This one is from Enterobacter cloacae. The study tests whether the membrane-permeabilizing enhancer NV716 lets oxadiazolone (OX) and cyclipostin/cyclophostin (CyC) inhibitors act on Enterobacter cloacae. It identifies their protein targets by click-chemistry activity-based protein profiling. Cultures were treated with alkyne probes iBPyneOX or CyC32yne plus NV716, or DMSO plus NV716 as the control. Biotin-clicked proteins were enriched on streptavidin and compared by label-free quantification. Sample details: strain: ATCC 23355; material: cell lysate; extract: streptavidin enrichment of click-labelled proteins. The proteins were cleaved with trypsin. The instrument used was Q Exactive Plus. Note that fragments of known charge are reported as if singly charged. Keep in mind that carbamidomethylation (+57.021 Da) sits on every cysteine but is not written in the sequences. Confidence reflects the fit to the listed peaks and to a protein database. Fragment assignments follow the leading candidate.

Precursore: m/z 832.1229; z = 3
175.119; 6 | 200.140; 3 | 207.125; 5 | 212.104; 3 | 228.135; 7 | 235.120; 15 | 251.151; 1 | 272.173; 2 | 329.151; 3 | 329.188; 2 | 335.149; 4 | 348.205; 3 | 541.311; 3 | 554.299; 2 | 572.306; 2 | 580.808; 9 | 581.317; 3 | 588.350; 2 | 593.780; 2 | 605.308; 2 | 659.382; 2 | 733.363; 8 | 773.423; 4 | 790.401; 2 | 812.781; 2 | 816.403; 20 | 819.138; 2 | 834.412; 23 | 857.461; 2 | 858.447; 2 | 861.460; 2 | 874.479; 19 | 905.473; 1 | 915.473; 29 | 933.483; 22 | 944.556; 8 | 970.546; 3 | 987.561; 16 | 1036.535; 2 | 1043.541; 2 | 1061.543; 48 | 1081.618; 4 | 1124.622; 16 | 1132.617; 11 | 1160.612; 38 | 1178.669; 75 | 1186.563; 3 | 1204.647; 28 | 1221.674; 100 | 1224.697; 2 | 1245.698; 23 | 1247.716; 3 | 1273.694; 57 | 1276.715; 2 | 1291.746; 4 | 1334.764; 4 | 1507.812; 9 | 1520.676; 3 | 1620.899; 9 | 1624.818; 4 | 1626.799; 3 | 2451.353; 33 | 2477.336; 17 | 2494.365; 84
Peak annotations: 175.12: y1, 200.14: internal-VQ-CO, 207.13: internal-PH-CO, 228.14: internal-VQ, 235.12: internal-PH, 251.15: internal-HI, 348.21: internal-IPH, 554.30: y9-NH3++, 580.81: b11++, 588.35: y4, 605.31: b5, 659.38: y5, 733.36: b7, 773.42: y6, 816.40: b8-H2O, 834.41: b8, 857.46: y7-NH3, 861.46: b16++, 874.48: y7, 915.47: b9-H2O, 933.48: b9, 970.55: y8-NH3, 987.56: y8, 1043.54: b10-H2O, 1061.54: b10, 1124.62: y9, 1132.62: y20-NH3++, 1160.61: b11, 1204.65: y10-NH3, 1221.67: y10, 1245.70: a12, 1273.69: b12, 1334.76: y11, 1507.81: b14, 1620.90: b15, 2494.37: precursor
Matches:
* RGDYLGATVQVIPHITNAIK[Carbamyl]ER (fairly high)
Modified residues: carbamylation on K20 | Matched intensity: 77% | Bonds covered: 14 of 21 | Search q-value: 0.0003 | Precursor neutral mass: 2493.347 Da